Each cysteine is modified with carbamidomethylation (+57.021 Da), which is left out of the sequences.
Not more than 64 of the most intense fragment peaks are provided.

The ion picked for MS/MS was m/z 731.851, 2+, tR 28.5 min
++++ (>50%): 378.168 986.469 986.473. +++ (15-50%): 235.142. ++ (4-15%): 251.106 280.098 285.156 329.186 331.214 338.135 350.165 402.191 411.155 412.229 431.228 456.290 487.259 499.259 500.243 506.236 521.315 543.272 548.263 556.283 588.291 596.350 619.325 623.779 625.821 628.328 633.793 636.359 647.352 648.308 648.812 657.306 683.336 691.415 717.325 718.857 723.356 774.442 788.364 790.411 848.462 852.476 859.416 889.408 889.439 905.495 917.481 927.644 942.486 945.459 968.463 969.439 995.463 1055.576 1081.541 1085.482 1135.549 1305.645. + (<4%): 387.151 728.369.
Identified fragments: 588.291: y4, 717.325: y5, 788.364: y6, 889.408: y7, 986.469: y8, 543.272: y9++, 378.168: b3, 968.463: y8-H2O, 969.439: y8-NH3, 556.283: b5-H2O, 728.369: b7-H2O, 350.165: a3
Suggested sequence: VDYVPTAEHFER (confidence 0.99)
PTMs: none
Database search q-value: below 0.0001
Precursor neutral mass: 1461.687 Da

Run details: Taxonomy: Caulobacter vibrioides NA1000. The sample: strain: NA1000; material: whole cells. Enzymatic digestion was performed using trypsin. The measurements were made on timsTOF Pro.